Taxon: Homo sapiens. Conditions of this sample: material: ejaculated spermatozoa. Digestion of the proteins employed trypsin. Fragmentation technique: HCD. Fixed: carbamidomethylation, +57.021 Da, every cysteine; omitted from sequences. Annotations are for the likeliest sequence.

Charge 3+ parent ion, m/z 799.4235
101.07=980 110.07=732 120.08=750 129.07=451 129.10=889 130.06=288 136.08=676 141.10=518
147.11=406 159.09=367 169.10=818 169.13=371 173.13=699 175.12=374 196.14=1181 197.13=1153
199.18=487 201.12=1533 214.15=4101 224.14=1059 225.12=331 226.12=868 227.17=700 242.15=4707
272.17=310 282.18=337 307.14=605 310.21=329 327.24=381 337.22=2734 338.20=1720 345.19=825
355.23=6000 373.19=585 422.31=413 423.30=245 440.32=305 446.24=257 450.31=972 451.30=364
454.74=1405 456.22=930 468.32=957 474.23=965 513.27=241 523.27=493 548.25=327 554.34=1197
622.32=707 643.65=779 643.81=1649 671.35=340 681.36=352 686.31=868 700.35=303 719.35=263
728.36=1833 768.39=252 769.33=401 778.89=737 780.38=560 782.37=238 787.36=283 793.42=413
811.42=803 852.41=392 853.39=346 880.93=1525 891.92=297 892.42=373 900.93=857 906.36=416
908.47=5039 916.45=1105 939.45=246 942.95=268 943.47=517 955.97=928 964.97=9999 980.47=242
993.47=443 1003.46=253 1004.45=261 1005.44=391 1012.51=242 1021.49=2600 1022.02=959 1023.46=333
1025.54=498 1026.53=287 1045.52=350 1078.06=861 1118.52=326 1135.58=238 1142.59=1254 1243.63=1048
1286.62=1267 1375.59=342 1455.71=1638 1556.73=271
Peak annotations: y1 +K 147.11, y5 554.34, y7 +PC 811.42, y8 +P 908.47, y8++ 454.74, y9++ +H 523.27, y10 +P 1142.59, y11 +T 1243.63, y11++ 622.32, y13 +PD 1455.71, y13++ 728.36, y14++ +T 778.89, y16++ +GF 880.93, y17++ +A 916.45, y18++ +P 964.97, y20++ +LL 1078.06, b2 +QI 242.15, b3 +L 355.23, b4 +L 468.32, b15++ 793.42, y1-H2O 129.10, y13-H2O++ 719.35, y18-H2O++ 955.97, y19-H2O++ 1012.51, b2-H2O 224.14, b2-NH3 225.12, b3-H2O 337.22, b3-NH3 338.20, b4-H2O 450.31, a1 101.07, a2 214.15, a3 327.24, a4 440.32, int. AG 129.07, int. PA-CO 141.10, int. PA 169.10, int. IL-CO 199.18, int. PAG 226.12, int. IL 227.17, int. LPA 282.18, int. PAGF 373.19, int. PAGFT 474.23, int. PDTPH 548.25, imm H 110.07, imm F 120.08
Possible sequences:
1) QILLPAGFTPDTPHPPCPPGRK - confident
Monoisotopic mass: 2395.2471 Da | Mass error: +0.7 ppm | Bond coverage: 14 of 21 | Protein match: Ciliary microtubule inner protein 2A (CIMIP2A, Q6J272) | Precursor neutral mass: 2395.249 Da | Order not fixed by the main ion series: Q1-I2, G7-F8, P10-D11, P16-C17, P18-R21